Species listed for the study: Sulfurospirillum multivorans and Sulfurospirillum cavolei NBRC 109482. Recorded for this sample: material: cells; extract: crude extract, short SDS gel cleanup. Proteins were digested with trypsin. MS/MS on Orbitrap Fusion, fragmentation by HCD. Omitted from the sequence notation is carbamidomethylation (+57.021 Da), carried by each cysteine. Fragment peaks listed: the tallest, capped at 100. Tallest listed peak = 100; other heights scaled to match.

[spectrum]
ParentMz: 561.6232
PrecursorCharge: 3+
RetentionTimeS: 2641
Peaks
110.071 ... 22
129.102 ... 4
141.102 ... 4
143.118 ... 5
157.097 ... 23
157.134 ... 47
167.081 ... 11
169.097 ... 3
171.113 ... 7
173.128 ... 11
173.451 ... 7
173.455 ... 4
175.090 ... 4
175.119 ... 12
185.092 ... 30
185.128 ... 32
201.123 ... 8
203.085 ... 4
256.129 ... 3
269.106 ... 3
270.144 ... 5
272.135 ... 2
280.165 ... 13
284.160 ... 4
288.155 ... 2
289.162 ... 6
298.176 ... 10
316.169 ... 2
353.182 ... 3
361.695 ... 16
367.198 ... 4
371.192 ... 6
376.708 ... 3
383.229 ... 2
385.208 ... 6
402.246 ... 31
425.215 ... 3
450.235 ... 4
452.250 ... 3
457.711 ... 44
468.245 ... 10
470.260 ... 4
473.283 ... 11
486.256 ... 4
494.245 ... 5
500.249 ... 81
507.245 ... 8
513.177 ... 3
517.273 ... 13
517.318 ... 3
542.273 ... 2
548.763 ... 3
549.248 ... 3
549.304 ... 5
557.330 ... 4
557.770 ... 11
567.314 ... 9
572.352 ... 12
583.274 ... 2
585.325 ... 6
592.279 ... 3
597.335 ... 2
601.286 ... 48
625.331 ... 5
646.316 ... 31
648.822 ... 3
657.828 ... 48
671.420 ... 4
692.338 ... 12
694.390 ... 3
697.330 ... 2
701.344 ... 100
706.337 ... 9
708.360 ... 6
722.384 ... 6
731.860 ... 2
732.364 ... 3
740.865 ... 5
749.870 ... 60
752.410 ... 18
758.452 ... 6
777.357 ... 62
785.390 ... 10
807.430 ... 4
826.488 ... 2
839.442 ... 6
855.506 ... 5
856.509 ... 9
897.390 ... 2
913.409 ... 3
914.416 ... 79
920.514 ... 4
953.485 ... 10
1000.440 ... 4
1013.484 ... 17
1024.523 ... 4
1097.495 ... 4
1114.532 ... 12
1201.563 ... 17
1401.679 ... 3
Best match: IAPSLSTVHMEDINR
How sure: 99%
Formula: C71H119N21O24S
Calculated mass: 1681.8458 Da
Precursor error: +1.2 ppm
Intensity explained: 78%
Bonds covered: 14 of 14
What each peak is:
- 110.071: imm H
- 141.102: internal AP-CO
- 157.097: internal PS-CO
- 157.134: a2
- 167.081: internal PS-H2O
- 169.097: internal AP
- 173.128: internal SL-CO
- 175.119: y1
- 185.092: internal PS
- 185.128: b2
- 201.123: internal SL
- 256.129: internal APS
- 269.106: internal HM
- 270.144: internal SLS-H2O
- 272.135: y2-NH3
- 280.165: internal PSL-H2O
- 288.155: internal SLS
- 289.162: y2
- 298.176: internal PSL
- 385.208: internal PSLS
- 402.246: y3
- 425.215: internal STVH
- 457.711: y7^2+
- 486.256: internal PSLST
- 500.249: y4-NH3
- 507.245: y8^2+
- 513.177: internal HMED
- 517.273: y4
- 548.763: y9-H2O^2+
- 557.770: y9^2+
- 585.325: internal PSLSTV
- 592.279: y10-H2O^2+
- 601.286: y10^2+
- 646.316: y5
- 648.822: y11-H2O^2+
- 657.828: y11^2+
- 692.338: y12-H2O^2+
- 701.344: y12^2+
- 740.865: y13-H2O^2+
- 749.870: y13^2+
- 777.357: y6
- 785.390: y14^2+
- 897.390: y7-NH3
- 914.416: y7
- 1013.484: y8
- 1097.495: y9-NH3
- 1114.532: y9
- 1201.563: y10
- 1401.679: y12
Looks chimeric with: VANSPLYGFR, 2+, precursor 562.30. Ions: b2 171.113, y4 542.273, y6 752.410, y7 839.442, y8 953.485, y9 1024.523